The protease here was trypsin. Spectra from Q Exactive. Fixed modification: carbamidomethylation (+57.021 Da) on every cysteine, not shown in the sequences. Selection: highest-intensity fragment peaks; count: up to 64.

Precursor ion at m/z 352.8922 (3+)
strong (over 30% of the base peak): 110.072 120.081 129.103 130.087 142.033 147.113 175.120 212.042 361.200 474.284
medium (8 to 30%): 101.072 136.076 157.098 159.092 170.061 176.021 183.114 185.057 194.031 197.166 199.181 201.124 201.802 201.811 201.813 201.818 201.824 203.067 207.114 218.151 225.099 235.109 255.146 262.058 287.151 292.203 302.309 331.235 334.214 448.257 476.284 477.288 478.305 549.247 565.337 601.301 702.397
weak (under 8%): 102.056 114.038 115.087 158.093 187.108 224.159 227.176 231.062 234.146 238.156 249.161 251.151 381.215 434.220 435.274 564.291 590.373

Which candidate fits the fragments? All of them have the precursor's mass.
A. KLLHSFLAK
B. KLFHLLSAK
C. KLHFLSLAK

Option A, KLLHSFLAK.

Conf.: secure, 99%
Assigned peaks: 110.072 -> H immonium, 120.081 -> F immonium, 129.103 -> y1-H2O, 130.087 -> y1-NH3, 147.113 -> y1, 201.124 -> y2-NH3, 218.151 -> y2, 238.156 -> b4-NH3^2+, 331.235 -> y3, 478.305 -> y4, 565.337 -> y5, 702.397 -> y6